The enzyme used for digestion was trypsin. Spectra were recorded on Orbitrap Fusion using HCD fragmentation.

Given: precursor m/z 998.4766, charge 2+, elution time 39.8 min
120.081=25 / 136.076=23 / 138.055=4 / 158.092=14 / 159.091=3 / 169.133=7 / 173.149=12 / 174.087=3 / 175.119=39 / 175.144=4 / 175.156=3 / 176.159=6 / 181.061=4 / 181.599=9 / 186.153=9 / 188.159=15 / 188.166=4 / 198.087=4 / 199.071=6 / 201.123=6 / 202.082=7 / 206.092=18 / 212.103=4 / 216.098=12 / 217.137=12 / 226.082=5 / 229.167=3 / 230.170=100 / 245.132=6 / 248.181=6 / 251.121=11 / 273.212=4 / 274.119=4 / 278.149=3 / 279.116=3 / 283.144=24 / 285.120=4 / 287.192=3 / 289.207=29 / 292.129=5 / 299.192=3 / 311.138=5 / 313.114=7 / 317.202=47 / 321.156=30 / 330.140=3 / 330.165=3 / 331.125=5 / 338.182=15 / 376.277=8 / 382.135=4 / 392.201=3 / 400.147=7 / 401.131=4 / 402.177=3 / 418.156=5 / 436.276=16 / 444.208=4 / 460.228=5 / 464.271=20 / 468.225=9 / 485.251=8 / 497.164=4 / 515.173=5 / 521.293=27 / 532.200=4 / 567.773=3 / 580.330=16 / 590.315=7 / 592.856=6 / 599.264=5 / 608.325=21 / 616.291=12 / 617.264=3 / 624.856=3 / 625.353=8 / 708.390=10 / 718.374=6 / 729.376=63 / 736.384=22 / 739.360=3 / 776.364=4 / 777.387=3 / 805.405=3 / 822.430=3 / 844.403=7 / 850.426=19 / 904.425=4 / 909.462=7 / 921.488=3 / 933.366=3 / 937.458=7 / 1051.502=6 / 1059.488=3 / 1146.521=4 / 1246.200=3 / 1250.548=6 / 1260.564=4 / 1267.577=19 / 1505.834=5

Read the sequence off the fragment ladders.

Precursor (2+) at m/z 998.4766: neutral mass 1994.939 Da.

y series, C-terminal end first, starting from the mass of water plus a proton (19.018):
y1 175.119: +156.101 = R
y2 338.182: +163.063 = Y
y3 485.251: +147.069 = F
y4 616.291: +131.040 = M
y5 729.376: +113.085 = L/I
y6 844.403: +115.027 = D
y8 1059.488: +215.085 = perhaps N + T, or Q + S (order unknown)
y9 1146.521: +87.033 = S
y10 1260.564: +114.043 = N
Intact peptide (MH+) less the final y ion: 735.38 = an unresolved gap

Series: b; read from: N-terminus; start: a proton (1.007):
b1 317.202: +316.195 = S with the terminal +229.16
b2 464.271: +147.069 = F
b3 521.293: +57.022 = G
b4 608.325: +87.032 = S
b5 736.384: +128.059 = Q
b6 850.426: +114.042 = N
b7 937.458: +87.032 = S
b8 1051.502: +114.044 = N
b10 1267.577: +216.075 = perhaps D + T, or E + S (order unknown)

The complement of y 844.403 lies 101.05 from b 1051.502: T

Matched peptide: [TMT6plex]-SFGSQNSNTDIMFYR. Calculated mass: 1994.936 Da. The ladders do not distinguish L from I.

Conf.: 99%
Peaks accounted for: y1+ at 175.119 | y2+ at 338.182 | y3+ at 485.251 | y4+ at 616.291 | y5+ at 729.376 | y6+ at 844.403 | y8+ at 1059.488 | y9+ at 1146.521 | y10+ at 1260.564 | b1+ at 317.202 | b2+ at 464.271 | b3+ at 521.293 | b4+ at 608.325 | b5+ at 736.384 | b6+ at 850.426 | b7+ at 937.458 | b8+ at 1051.502 | b10+ at 1267.577 | y1-NH3+ at 158.092 | y2-NH3+ at 321.156 | y3-NH3+ at 468.225 | y4-NH3+ at 599.264 | b4-H2O+ at 590.315 | b5-H2O+ at 718.374 | b10-NH3+ at 1250.548 | a1+ at 289.207 | a2+ at 436.276 | a4+ at 580.330 | a5+ at 708.390 | a6+ at 822.430 | a7+ at 909.462 | internal-NS-CO at 174.087 | internal-SQ-H2O at 198.087 | internal-NS at 202.082 | internal-SQ at 216.098 | internal-IM-CO at 217.137 | internal-IM at 245.132 | internal-MF-CO at 251.121 | internal-FGS-H2O at 274.119 | internal-MF at 279.116 | internal-FY-CO at 283.144 | internal-FGS at 292.129 | internal-FY at 311.138 | internal-NTD-H2O at 313.114 | internal-SQN at 330.140 | internal-TDI at 330.165 | internal-NTD at 331.125 | internal-IMF at 392.201 | internal-SNTD at 418.156 | internal-NTDI at 444.208 | imm(F) at 120.081 | imm(Y) at 136.076 | whole tag at 230.170